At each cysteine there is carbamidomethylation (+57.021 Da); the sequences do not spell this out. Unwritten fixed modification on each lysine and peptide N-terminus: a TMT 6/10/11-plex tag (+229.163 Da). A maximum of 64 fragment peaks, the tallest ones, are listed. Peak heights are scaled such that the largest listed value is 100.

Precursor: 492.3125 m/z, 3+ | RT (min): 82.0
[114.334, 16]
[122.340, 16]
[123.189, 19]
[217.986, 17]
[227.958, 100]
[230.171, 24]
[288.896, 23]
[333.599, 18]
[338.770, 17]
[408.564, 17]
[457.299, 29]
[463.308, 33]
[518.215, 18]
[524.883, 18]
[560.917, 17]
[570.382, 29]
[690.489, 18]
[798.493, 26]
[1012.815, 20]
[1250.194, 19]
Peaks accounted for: y2 463.31; b2 457.30; b3 570.38; b5 798.49; intact tag 230.17
Assignment: LNIIDTLSK [almost certain]
PTMs: only the fixed ones
Molecular formula: C61[13C]8H121N13[15N]2O19
Calculated monoisotopic mass: 1473.9172 Da
Bonds covered: 4 of 8
From protein: 26S proteasome non-ATPase regulatory subunit 2 (Rpn1, Q9VW54)
Location: 715-723
Species: Drosophila melanogaster
Measured neutral mass: 1473.916 Da

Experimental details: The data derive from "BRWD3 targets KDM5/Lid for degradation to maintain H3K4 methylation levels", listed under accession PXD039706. The biological source of the sample is Drosophila melanogaster. Sample conditions: material: embryos; time: 18-24 h after egg laying; extract: anti-HA immunoprecipitation; mixed conditions: BRWD3-HA IP and Oregon-R control IP, 3 replicates each. Enzyme: trypsin. Peptides were fragmented with HCD and the spectra were recorded on Orbitrap Fusion.